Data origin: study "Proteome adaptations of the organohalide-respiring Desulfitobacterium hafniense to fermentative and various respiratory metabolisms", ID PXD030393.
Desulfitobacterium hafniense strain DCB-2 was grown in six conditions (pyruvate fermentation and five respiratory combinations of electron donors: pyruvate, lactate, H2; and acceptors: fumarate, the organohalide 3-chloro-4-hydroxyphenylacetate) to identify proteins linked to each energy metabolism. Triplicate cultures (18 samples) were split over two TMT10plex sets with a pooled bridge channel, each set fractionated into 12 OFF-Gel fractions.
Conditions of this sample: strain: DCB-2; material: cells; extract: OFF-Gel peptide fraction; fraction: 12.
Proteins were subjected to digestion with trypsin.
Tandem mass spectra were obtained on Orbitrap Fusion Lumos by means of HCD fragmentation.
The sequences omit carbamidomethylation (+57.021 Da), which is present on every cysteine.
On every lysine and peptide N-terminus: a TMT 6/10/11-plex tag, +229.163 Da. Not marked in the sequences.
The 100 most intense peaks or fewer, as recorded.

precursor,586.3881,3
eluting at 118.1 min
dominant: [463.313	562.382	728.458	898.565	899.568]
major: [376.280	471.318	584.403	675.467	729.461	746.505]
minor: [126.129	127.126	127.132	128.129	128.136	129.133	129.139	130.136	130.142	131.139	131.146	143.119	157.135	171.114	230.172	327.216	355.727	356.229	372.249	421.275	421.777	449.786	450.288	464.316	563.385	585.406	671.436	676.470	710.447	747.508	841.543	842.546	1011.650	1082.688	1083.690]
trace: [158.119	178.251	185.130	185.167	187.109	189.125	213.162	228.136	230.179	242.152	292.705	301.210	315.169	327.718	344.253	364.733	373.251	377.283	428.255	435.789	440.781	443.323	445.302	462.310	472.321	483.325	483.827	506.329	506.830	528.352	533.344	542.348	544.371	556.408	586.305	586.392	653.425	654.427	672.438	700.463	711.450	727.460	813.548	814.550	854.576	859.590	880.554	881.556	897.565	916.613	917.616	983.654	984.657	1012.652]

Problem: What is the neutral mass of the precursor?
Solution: First m/z − 1.00728, then × 3: 1756.142 Da.

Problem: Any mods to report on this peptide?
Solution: No modification to report.

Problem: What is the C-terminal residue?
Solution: Lysine, i.e. K.

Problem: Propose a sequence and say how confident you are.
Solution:
* AAVLSGLGIALVSK (confidence 99%)

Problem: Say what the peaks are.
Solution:
reporter ion: 126.129
reporter ion: 127.126
reporter ion: 127.132
reporter ion: 128.129
reporter ion: 128.136
reporter ion: 129.133
reporter ion: 129.139
reporter ion: 130.136
reporter ion: 130.142
reporter ion: 131.139
reporter ion: 131.146
AV-CO internal: 143.119
IA-CO internal: 157.135
AV internal: 171.114
IA internal: 185.130
VL-CO internal: 185.167
VS internal: 187.109
VL internal: 213.162
GLG internal: 228.136
tag ion: 230.172
GIA internal: 242.152
b1: 301.210
SGLG internal: 315.169
a2: 344.253
b2: 372.249
b2 13C: 373.251
y1: 376.280
y1 13C: 377.283
a3: 443.323
y2-H2O: 445.302
y2: 463.313
y2 13C: 464.316
b3: 471.318
b3 13C: 472.321
y3-H2O: 544.371
a4: 556.408
y3: 562.382
y3 13C: 563.385
b4: 584.403
b4 13C: 585.406
p+++: 586.392
b5-H2O: 653.425
b5-H2O 13C: 654.427
b5: 671.436
b5 13C: 672.438
y4: 675.467
y4 13C: 676.470
a6: 700.463
b6-H2O: 710.447
b6-H2O 13C: 711.450
b6: 728.458
b6 13C: 729.461
y5: 746.505
y5 13C: 747.508
a7: 813.548
a7 13C: 814.550
b7: 841.543
b7 13C: 842.546
y6: 859.590
b8-H2O: 880.554
b8: 898.565
b8 13C: 899.568
y7: 916.613
y7 13C: 917.616
a9: 983.654
a9 13C: 984.657
b9: 1011.650
b9 13C: 1012.652
b10: 1082.688
b10 13C: 1083.690

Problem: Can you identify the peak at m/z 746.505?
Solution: m/z 746.505: y5, the last 5 residues (ALVSK), charge 1+.

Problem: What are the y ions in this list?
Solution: y1, y2, y3, y4, y5, y6 and y7.